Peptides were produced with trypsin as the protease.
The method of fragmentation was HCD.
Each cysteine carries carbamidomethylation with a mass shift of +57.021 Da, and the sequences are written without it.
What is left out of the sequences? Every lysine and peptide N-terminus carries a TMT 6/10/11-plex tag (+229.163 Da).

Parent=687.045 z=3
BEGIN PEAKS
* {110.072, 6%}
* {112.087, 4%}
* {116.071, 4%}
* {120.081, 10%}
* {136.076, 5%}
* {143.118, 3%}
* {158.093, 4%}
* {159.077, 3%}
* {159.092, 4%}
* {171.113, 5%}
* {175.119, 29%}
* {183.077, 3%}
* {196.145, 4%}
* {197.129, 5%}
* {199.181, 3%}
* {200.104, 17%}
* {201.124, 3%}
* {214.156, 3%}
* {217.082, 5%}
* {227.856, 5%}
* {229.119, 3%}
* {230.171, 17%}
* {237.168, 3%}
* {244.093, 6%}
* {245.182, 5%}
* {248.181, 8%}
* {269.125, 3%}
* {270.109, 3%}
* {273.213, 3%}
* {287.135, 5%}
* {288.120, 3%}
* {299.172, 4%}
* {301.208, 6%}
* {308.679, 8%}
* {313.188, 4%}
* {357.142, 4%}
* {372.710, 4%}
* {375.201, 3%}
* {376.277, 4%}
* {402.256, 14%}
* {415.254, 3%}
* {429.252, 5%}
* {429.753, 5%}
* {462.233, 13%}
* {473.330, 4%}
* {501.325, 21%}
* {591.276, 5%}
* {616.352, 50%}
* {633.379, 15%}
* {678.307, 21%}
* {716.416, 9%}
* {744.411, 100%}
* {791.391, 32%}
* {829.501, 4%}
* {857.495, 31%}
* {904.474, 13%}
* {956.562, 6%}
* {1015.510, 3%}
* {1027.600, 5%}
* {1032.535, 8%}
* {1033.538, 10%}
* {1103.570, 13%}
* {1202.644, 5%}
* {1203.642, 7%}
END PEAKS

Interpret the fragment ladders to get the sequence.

The precursor has m/z 687.045 and charge 3+, which gives a neutral mass of 2058.113 Da.

y ladder, starting at 19.018 for water plus a proton, read from the C-terminus:
y1 175.119: +156.101 = R
y3 375.201: +200.082 = a gap consistent with A + E
y4 462.233: +87.032 = S
y5 591.276: +129.043 = E
y6 678.307: +87.031 = S
y7 791.391: +113.084 = L/I
y8 904.474: +113.083 = L/I
y9 1032.535: +128.061 = Q
y10 1103.570: +71.035 = A
y11 1202.644: +99.074 = V
Difference between MH+ and the last y ion: 856.48 = an unread stretch

b-ion series, N-terminus onward, starting at 1.007 (a proton):
b1 301.208: +300.201 = A with the terminal +229.16
b2 402.256: +101.048 = T
b3 501.325: +99.069 = V
b4 616.352: +115.027 = D
b5 744.411: +128.059 = Q
b6 857.495: +113.084 = L/I
b7 956.562: +99.067 = V
b8 1027.600: +71.038 = A

Result: ATVDQLVAQLLSES(200.082 Da)R, incomplete where a mass is shown. Each L may be isoleucine.

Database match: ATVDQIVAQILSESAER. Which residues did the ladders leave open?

AE weighs 200.080, for the gap of 200.082.
Its calculated mass is 2058.116 Da, and the precursor gives 2058.113.

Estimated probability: 99%
Fragment matches: {"b5": 744.41, "b4": 616.35, "y7": 791.39, "b6": 857.50, "y1": 175.12, "y6": 678.31, "b3": 501.33, "whole tag": 230.17, "int AQ": 200.10, "b2": 402.26, "y8": 904.47, "y10": 1103.57, "y4": 462.23, "y9 13C": 1033.54, "a5": 716.42, "y9": 1032.54, "b7": 956.56, "b1": 301.21, "int DQ": 244.09, "y5": 591.28, "b8": 1027.60, "int VA": 171.11, "int SE": 217.08, "y2-NH3": 287.14, "y11": 1202.64, "int AQI": 313.19, "a6": 829.50, "y1-NH3": 158.09, "int VAQ": 299.17, "a3": 473.33, "immonium R-NH3": 112.09, "y3": 375.20, "int VA-CO": 143.12, "int TV": 201.12, "y9-NH3": 1015.51, "int ESA": 288.12, "a1": 273.21, "int SA": 159.08, "int ESA-H2O": 270.11}